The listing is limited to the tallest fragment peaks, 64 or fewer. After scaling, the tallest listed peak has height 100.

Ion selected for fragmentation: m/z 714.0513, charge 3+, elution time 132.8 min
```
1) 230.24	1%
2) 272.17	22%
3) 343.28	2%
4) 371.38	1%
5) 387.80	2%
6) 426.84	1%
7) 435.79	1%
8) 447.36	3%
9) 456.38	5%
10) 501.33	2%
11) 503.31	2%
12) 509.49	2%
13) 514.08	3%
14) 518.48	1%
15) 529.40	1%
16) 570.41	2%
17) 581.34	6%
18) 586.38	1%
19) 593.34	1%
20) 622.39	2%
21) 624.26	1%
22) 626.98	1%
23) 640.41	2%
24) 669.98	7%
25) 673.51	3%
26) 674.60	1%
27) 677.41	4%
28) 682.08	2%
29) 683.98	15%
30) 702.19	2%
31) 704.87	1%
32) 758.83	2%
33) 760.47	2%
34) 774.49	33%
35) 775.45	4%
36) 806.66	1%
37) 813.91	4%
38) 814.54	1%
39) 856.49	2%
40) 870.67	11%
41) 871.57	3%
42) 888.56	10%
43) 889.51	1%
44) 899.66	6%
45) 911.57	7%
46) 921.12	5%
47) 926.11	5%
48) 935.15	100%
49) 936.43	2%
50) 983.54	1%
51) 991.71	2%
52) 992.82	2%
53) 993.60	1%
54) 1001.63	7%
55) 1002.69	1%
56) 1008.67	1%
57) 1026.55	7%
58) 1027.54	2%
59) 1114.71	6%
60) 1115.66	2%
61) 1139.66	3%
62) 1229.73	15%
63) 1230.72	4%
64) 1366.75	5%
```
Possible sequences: {"[TMT6plex]-IWGSSQLIDHPYLEPR": "99%"}
Modified residues: a TMT 6/10/11-plex tag on the N-terminus
Molecular formula: C96[13C]4H151N24[15N]O27
Explained intensity: 80%
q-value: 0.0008
Species: Homo sapiens
Measured neutral mass: 2139.132 Da
Peptide ends: one end was not made by the enzyme
Ions assigned: 272.17 (y2), 343.28 (b1), 456.38 (y7++), 514.08 (y8++), 673.51 (b4), 674.60 (b4 iso1), 677.41 (y5), 682.08 (y11-H2O++), 683.98 (b10++), 774.49 (y6), 775.45 (y6 iso1), 813.91 (b12++), 870.67 (b13++), 888.56 (b6), 889.51 (b6 iso1), 899.66 (y15++), 911.57 (y7), 926.11 (b14-H2O++), 935.15 (b14++), 1001.63 (b7), 1002.69 (b7 iso1), 1026.55 (y8), 1027.54 (y8 iso1), 1114.71 (b8), 1115.66 (b8 iso1), 1139.66 (y9), 1229.73 (b9), 1230.72 (b9 iso1), 1366.75 (b10)

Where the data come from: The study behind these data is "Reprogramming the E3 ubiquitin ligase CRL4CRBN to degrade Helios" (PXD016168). The sample originates from Homo sapiens. The protein sample was treated with trypsin for digestion. Instrument and fragmentation method: Orbitrap Fusion Lumos, CID. Expect fragment mass errors of up to 0.5 m/z.